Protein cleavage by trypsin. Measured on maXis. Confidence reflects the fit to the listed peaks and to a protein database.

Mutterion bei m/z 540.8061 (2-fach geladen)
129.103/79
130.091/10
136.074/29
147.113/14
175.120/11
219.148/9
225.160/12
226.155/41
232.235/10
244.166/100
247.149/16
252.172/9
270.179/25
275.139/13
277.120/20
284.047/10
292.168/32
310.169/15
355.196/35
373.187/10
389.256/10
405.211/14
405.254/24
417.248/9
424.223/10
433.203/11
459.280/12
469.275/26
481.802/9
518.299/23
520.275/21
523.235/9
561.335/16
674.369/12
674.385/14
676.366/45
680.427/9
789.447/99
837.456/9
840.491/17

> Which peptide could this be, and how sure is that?
1. YKLGVFEPK | 0.99

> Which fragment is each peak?
m/z 129.103: y1-H2O
m/z 136.074: Y immonium
m/z 147.113: y1
m/z 226.155: y2-H2O
m/z 244.166: y2
m/z 270.179: int(LGV)
m/z 275.139: b2-NH3
m/z 277.120: int(FE)
m/z 292.168: b2
m/z 355.196: y3-H2O
m/z 405.254: b3
m/z 417.248: int(LGVF)
m/z 459.280: y8²⁺
m/z 520.275: y4
m/z 561.335: b5
m/z 676.366: y6
m/z 789.447: y7
m/z 837.456: b7

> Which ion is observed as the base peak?
The ion y2 gives the peak at m/z 244.166; it corresponds to the last 2 residues (PK), charge 1+.

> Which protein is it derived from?
Nucleolar protein 56 (CHLRE_12g525200v5, A0A2K3D4E7), residues 94 to 102.